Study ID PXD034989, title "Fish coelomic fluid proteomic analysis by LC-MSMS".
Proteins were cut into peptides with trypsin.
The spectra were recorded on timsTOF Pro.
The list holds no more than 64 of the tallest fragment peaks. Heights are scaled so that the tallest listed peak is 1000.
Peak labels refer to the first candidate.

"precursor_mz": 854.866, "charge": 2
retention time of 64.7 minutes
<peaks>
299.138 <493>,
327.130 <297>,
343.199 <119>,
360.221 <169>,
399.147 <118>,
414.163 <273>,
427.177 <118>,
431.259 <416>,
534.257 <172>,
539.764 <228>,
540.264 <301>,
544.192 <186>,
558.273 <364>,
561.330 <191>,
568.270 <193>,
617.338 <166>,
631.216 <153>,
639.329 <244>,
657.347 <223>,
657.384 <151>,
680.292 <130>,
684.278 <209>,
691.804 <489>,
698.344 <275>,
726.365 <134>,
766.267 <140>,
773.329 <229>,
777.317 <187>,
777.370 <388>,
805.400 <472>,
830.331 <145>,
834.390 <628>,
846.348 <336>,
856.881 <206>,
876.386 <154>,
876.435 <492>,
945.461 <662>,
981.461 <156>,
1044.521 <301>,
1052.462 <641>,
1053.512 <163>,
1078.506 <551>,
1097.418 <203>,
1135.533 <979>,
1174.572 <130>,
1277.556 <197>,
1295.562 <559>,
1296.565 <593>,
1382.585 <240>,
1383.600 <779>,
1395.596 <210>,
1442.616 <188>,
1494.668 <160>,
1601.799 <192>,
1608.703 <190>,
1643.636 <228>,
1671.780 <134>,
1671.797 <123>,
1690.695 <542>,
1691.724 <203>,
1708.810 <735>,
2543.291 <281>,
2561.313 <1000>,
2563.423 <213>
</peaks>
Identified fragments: 1135.533 = y(10); 834.390 = y(7); 1296.565 = y(11) 13C; 1295.562 = y(11); 1078.506 = y(9); 299.138 = a(2); 691.804 = y(12)^2; 431.259 = y(4); 777.370 = y(6); 846.348 = parent-NH3^2; 540.264 = y(9)^2 13C; 327.130 = b(2); 414.163 = b(3); 1382.585 = y(12); 773.329 = y(13)^2; 539.764 = y(9)^2; 568.270 = y(10)^2; 360.221 = y(3); 617.338 = y(5); 981.461 = y(8); 631.216 = b(5); 343.199 = y(3)-NH3
Candidate peptides: {"YYSC(cam)GPFGC(cam)WAVNK": "almost certain, 99%"}
Modifications: carbamidomethylation on C4 and carbamidomethylation on C9; Calculated mass: 1707.7174 Da; Cleavages seen: 11 of 13; Order not fixed by the main ion series: V12-K14